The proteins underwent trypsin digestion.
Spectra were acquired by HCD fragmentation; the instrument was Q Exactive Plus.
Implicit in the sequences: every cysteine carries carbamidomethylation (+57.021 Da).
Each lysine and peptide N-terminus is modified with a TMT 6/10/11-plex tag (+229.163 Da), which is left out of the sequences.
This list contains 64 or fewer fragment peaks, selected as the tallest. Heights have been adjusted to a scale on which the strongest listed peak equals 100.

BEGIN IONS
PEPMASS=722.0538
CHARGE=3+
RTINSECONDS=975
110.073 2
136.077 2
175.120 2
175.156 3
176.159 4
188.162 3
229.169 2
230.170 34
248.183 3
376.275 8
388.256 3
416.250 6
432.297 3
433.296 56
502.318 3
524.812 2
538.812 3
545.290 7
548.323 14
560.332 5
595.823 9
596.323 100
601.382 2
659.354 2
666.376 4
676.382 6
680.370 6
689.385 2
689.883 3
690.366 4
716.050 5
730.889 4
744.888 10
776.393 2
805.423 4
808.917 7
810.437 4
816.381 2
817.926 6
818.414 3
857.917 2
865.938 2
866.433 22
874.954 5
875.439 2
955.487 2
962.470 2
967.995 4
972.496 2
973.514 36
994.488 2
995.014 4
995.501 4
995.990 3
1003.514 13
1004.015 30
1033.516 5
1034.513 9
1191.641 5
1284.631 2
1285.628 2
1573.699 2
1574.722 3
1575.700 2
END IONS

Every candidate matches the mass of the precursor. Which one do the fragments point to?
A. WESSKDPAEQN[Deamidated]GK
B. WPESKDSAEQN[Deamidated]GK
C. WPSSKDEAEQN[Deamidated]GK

WESSKDPAEQN[Deamidated]GK (A).

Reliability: near certain
Matched peaks: 596.323: b6 2+; 433.296: y2; 973.514: y7; 230.170: tag ion; 866.433: b11 2+; 548.323: y3; 744.888: b9 2+; 376.275: y1; 545.290: b2; 808.917: b10 2+; 676.382: y4; 416.250: b1; 680.370: b8 2+; 716.050: parent-H2O 3+; 1191.641: b6; 874.954: y12 2+; 805.423: y5; 810.437: y11 2+; 388.256: a1; 538.812: b5 2+; 659.354: y4-NH3; 857.917: b11-NH3 2+